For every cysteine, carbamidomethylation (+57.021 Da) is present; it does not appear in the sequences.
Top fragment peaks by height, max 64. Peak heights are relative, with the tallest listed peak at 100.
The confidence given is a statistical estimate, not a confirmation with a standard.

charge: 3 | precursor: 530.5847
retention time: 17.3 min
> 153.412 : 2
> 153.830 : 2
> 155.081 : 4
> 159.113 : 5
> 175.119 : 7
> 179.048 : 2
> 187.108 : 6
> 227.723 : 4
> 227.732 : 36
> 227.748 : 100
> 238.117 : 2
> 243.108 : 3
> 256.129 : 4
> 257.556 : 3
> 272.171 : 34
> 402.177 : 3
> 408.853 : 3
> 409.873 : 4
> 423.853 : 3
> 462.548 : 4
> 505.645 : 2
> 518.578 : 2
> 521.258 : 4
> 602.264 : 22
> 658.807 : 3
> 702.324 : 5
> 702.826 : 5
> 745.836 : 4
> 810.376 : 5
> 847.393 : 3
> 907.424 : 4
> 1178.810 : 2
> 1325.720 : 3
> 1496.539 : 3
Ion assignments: 159.113 -> a2+; 187.108 -> b2+; 256.129 -> b3-H2O+; 602.264 -> y12++; 658.807 -> y13++; 702.324 -> y14++; 702.826 -> y14++ iso1; 745.836 -> y15++
Best match: VSSLPSDSSSGTNHSK (confidence 0.90)
Molecular formula: C63H104N20O28 | Monoisotopic mass: 1588.7329 Da | Precursor error: -0.4 ppm | Share of listed intensity explained: 18% | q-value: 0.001 | Precursor neutral mass: 1588.732 Da | Stretches of unproven order: P5-K16

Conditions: Digest: trypsin. Fragment ions were generated by HCD.